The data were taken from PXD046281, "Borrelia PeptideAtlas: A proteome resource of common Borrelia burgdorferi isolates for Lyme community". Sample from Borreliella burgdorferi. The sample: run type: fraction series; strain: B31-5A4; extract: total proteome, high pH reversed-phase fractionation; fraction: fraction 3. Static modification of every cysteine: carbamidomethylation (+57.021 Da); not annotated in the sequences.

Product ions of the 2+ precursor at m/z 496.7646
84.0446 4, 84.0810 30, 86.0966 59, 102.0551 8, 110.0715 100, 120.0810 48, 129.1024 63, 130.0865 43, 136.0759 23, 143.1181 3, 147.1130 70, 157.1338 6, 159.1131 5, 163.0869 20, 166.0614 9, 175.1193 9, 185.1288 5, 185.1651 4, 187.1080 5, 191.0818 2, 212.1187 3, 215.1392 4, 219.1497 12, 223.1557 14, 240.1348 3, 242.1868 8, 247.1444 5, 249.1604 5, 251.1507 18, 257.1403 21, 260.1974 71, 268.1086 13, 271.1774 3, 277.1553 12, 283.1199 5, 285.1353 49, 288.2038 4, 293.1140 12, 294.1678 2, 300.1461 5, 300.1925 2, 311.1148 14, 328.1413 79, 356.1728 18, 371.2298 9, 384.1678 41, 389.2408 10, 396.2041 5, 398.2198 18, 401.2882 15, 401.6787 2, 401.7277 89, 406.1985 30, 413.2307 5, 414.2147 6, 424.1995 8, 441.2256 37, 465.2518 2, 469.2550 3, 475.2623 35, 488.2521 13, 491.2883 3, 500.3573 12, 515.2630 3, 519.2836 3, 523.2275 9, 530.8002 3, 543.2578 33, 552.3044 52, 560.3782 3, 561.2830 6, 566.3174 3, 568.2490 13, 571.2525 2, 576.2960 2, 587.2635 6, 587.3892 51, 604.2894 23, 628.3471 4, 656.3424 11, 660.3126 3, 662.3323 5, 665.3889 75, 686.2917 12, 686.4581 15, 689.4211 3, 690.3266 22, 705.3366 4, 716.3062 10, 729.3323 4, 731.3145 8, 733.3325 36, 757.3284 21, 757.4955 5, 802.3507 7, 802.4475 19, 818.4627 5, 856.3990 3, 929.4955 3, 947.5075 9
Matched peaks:
* 147.1130 = y1 +K
* 260.1974 = y2 +I
* 552.3044 = y4 +EY
* 665.3889 = y5 +L
* 129.1024 = y1-H2O
* 130.0865 = y1-NH3
* 242.1868 = y2-H2O
* 488.2521 = parent-NH3++
* 406.1985 = internal LEY
* 519.2836 = internal LEYI
* 84.0446 = immonium E-H2O
* 84.0810 = immonium K-NH3
* 86.0966 = immonium L/I
* 102.0551 = immonium E
* 136.0759 = immonium Y
Likeliest peptide: [+42.0106]-EVGLEYIK
How sure: moderate, 75%
Could also be: [+42.0106]-EVGLYEIK - very low, 15%
The order of two neighbouring residues is in doubt.
Measured neutral mass: 991.515 Da